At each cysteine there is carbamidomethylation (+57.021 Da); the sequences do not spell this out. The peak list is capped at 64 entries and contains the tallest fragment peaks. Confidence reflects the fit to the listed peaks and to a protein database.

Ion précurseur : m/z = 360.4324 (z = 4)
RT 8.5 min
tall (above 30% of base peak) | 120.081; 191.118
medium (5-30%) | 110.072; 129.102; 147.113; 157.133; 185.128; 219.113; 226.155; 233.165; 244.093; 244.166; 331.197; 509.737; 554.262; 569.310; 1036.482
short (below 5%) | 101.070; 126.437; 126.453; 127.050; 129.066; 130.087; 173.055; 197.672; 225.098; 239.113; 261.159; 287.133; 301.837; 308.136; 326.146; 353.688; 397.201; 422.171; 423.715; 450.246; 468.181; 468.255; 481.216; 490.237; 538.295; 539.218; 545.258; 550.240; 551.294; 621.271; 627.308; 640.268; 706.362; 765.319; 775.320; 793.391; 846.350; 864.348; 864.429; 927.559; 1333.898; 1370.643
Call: AFLAGDASHTHSPK, 99%
Mods: none
Elemental formula: C63H95N19O20
Calculated mass: 1437.7001 Da
Explained intensity: 91%
Backbone bonds with an ion: 12 of 13
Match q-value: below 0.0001
From protein: Phenol 2-monooxygenase (SMACR_00407, A0A8S8ZWK0)
Residues: 301-314
Order not shown by the fragments: A1-F2
Fragment assignments: internal-AG-28 at 101.070; H immonium at 110.072; F immonium at 120.081; internal-AG at 129.066; y1-18 at 129.102; y1-17 at 130.087; y1 at 147.113; internal-LA-28 at 157.133; internal-GD at 173.055; internal-LA at 185.128; a2 at 191.118; b2 at 219.113; internal-SH at 225.098; y2-18 at 226.155; internal-FL-28 at 233.165; internal-HT at 239.113; internal-AGD at 244.093; y2 at 244.166; internal-FL at 261.159; internal-SHT-18 at 308.136; internal-SHT at 326.146; y3 at 331.197; y6^2+ at 353.688; y7^2+ at 397.201; y8-18^2+ at 423.715; y4-18 at 450.246; y4 at 468.255; y9^2+ at 490.237; y10-18^2+ at 509.737; y11-18^2+ at 545.258; y5-18 at 551.294; y11^2+ at 554.262; y5 at 569.310; y6 at 706.362; y7 at 793.391; y8 at 864.429; y10 at 1036.482

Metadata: Organism(s): Sordaria macrospora. Conditions of this sample: strain: R19027 (wild type); genotype: wild type; genome: PRJNA391581; material: mycelium; time: 7 days; medium: BMM liquid medium; method: trypsin digestion, pH 8. The protein sample was treated with trypsin for digestion.